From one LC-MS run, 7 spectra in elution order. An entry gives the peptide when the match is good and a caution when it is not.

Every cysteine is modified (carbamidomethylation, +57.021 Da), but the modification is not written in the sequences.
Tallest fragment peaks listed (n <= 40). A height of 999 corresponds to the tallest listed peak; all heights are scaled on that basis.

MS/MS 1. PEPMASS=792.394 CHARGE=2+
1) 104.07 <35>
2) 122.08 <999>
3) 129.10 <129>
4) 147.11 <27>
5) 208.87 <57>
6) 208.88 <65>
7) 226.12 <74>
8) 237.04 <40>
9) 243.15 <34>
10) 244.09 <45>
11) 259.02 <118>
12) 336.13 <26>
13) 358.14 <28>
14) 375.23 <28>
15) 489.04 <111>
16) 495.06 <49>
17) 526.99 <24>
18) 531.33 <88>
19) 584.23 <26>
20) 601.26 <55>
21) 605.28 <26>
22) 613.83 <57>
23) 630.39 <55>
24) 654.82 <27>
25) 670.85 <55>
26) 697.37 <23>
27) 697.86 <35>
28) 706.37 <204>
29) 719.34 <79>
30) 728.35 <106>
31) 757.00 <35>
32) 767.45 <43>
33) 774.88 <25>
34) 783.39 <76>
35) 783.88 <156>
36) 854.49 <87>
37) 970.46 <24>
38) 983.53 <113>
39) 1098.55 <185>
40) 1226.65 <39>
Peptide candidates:
1) GDANKDESHVRVEK (confidence 0.99)
Marked peaks: 706.37 = y12++ | 1098.55 = y9 | 783.88 = precursor-NH3++ | 129.10 = y1-H2O | 983.53 = y8 | 531.33 = y4 | 854.49 = y7 | 719.34 = b13++ | 783.39 = precursor-H2O++ | 613.83 = y10++ | 630.39 = y5 | 670.85 = y11++ | 601.26 = b6 | 244.09 = b3 | 767.45 = y6 | 1226.65 = y10 | 697.86 = y12-NH3++ | 243.15 = internal-NK | 375.23 = y3 | 358.14 = b4 | 654.82 = b12++ | 147.11 = y1 | 605.28 = b11++ | 584.23 = b6-NH3 | 697.37 = y12-H2O++

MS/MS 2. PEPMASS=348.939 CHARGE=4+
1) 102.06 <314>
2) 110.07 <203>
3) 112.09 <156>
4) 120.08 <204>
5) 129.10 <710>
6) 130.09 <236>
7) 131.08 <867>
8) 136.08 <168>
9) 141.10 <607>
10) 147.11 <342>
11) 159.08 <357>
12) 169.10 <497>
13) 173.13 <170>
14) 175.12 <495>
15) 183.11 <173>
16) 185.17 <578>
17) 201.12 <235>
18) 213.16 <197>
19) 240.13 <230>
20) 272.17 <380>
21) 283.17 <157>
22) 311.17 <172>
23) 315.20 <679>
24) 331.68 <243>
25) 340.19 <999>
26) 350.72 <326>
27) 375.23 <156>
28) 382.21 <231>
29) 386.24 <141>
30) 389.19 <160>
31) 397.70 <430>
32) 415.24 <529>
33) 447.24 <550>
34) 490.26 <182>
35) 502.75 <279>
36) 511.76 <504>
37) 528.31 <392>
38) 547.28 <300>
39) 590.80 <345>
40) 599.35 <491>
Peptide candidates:
1) VLSAEVDNHRPR (confidence 0.99)
Marked peaks: 340.19 = y5++ | 131.08 = internal-SA-CO | 185.17 = a2 | 447.24 = y7++ | 511.76 = y8++ | 175.12 = y1 | 397.70 = y6++ | 272.17 = y2 | 159.08 = internal-SA | 590.80 = y10++ | 102.06 = imm(E) | 547.28 = y9++ | 502.75 = y8-H2O++ | 331.68 = y5-NH3++ | 201.12 = internal-LS | 110.07 = imm(H) | 213.16 = b2 | 183.11 = internal-LS-H2O | 173.13 = internal-LS-CO | 389.19 = y6-NH3++ | 283.17 = y4++ | 112.09 = imm(R-NH3)

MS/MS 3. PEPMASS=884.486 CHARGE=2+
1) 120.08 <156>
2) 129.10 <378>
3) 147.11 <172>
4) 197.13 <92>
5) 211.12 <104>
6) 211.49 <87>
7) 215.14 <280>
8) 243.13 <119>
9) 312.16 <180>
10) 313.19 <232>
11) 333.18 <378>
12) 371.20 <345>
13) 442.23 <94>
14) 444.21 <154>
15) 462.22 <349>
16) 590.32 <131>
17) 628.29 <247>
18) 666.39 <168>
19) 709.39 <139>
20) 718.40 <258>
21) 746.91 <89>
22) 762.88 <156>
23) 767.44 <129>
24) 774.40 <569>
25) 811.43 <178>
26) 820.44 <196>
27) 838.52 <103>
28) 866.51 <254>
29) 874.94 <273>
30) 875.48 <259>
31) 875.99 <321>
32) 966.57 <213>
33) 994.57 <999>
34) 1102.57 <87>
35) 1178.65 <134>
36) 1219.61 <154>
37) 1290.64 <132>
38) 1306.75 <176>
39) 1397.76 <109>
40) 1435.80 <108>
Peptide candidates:
1) (+42.01)-TARPVVTVQPSKEGEK (confidence 0.99)
Marked peaks: 994.57 = b9 | 774.40 = y7 | 129.10 = y1-H2O | 333.18 = y3 | 462.22 = y4 | 371.20 = b3 | 875.99 = precursor-H2O++ isotope | 875.48 = precursor-H2O++ | 718.40 = b13++ | 866.51 = b8 | 628.29 = internal-PSKEGE | 313.19 = internal-PSK | 966.57 = a9 | 811.43 = b15++ | 1306.75 = b12 | 147.11 = y1 | 666.39 = b6 | 444.21 = y4-H2O | 709.39 = b13-H2O++ | 1178.65 = b11 | 590.32 = y5 | 767.44 = b7 | 1397.76 = y13 | 1435.80 = b13 | 838.52 = a8 | 442.23 = internal-PSKE | 197.13 = internal-PV | 746.91 = b14++ | 1102.57 = y10

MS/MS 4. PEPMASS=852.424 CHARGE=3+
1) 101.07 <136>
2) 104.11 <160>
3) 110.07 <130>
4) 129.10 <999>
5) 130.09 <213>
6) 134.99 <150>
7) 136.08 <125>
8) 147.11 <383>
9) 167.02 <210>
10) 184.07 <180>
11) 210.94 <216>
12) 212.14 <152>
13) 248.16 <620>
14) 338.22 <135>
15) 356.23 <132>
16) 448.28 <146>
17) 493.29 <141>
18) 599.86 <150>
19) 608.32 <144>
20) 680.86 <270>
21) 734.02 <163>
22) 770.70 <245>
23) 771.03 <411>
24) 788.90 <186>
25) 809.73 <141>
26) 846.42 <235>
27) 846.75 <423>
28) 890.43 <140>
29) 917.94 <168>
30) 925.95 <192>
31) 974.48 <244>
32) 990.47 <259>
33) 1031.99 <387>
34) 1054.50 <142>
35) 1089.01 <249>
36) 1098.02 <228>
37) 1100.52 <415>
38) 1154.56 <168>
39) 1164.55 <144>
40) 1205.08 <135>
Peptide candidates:
1) KVQHDLEESEERAEVAEQSLTK (confidence 0.99)
Marked peaks: 129.10 = y1-H2O | 248.16 = y2 | 846.75 = precursor-NH3+++ | 1100.52 = y19++ | 1031.99 = y18++ | 147.11 = y1 | 680.86 = y12++ | 990.47 = b17++ | 1089.01 = b19-H2O++ | 974.48 = y17++ | 846.42 = precursor-H2O+++ | 1098.02 = b19++ | 130.09 = y1-NH3 | 925.95 = b16++ | 788.90 = y14++ | 917.94 = y16++ | 1154.56 = b20++ | 734.02 = y19+++ | 448.28 = y4 | 608.32 = b5 | 1164.55 = y20++ | 1054.50 = b18++ | 493.29 = b4 | 809.73 = y21+++ | 890.43 = b15++ | 101.07 = imm(Q) | 1205.08 = b21++ | 338.22 = b3-H2O | 356.23 = b3 | 110.07 = imm(H)

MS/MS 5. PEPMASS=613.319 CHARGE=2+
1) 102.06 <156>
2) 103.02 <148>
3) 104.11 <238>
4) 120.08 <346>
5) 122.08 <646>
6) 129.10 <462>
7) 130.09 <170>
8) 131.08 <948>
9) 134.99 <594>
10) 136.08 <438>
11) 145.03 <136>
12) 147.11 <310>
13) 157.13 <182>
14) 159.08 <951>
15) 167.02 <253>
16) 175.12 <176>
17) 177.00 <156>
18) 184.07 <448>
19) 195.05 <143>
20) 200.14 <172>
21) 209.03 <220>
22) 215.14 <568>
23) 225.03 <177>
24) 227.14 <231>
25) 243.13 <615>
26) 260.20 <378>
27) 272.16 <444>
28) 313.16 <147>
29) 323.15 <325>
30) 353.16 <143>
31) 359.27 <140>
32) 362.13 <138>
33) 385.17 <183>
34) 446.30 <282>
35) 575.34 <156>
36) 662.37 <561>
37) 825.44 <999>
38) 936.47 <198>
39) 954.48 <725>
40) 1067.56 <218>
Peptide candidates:
1) SALEYSESVLK (confidence 0.99)
Marked peaks: 825.44 = y7 | 159.08 = b2 | 131.08 = a2 | 954.48 = y8 | 243.13 = internal-LE | 215.14 = internal-LE-CO | 662.37 = y6 | 129.10 = y1-H2O | 272.16 = b3 | 136.08 = imm(Y) | 260.20 = y2 | 147.11 = y1 | 446.30 = y4 | 1067.56 = y9 | 936.47 = y8-H2O | 130.09 = y1-NH3 | 102.06 = imm(E) | 575.34 = y5 | 359.27 = y3

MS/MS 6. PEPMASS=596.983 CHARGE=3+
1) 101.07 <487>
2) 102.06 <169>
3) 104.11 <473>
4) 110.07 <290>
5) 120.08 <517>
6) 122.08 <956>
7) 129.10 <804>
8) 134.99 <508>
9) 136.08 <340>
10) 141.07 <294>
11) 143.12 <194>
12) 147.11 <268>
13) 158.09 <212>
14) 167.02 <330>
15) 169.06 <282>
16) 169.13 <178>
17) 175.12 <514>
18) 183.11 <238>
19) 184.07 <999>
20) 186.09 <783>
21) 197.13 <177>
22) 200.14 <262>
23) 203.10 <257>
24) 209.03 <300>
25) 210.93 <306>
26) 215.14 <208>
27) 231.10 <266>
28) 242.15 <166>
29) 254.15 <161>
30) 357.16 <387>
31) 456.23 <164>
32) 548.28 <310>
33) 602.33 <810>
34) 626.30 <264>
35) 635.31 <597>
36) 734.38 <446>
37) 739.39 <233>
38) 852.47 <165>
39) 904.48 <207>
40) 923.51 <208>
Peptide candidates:
1) ANADGAFKAEIVPMQVK (confidence 0.60)
Marked peaks: 602.33 = y5 | 129.10 = y1-H2O | 186.09 = b2 | 120.08 = imm(F) | 101.07 = imm(Q) | 169.06 = b2-NH3 | 147.11 = y1 | 158.09 = a2 | 102.06 = imm(E)

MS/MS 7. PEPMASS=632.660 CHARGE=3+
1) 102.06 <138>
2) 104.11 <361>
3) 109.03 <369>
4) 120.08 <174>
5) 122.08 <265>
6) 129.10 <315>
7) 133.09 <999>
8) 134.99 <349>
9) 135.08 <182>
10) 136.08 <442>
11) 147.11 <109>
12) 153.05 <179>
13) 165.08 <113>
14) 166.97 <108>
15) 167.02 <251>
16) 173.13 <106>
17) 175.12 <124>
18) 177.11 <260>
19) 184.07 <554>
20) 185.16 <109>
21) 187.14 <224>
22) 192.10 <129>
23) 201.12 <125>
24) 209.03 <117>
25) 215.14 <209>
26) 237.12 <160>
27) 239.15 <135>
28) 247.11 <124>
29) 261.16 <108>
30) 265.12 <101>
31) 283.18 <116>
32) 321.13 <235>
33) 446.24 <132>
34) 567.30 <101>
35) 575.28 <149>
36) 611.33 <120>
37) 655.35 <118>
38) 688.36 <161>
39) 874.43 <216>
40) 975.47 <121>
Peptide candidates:
1) YTVTITELTGELENANK (confidence 0.99)
Marked peaks: 136.08 = imm(Y) | 129.10 = y1-H2O | 874.43 = y8 | 688.36 = y6 | 237.12 = a2 | 575.28 = y5 | 102.06 = imm(E) | 446.24 = y4 | 247.11 = b2-H2O | 975.47 = y9 | 147.11 = y1 | 261.16 = y2 | 265.12 = b2

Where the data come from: Sample: Macrostomum lignano. The study identifies the proteins behind temporary adhesion in the flatworm Macrostomum lignano. Adhesive footprints from intact and tail-amputated worms, deglycosylated tail tissue, and lectin PNA pull-downs with blocked-lectin controls were analysed by LC-MS/MS after digestion with different proteases. The sample: strain: DV1. The digestion used trypsin. The fragmentation method was HCD, and the measurements were made on Q Exactive.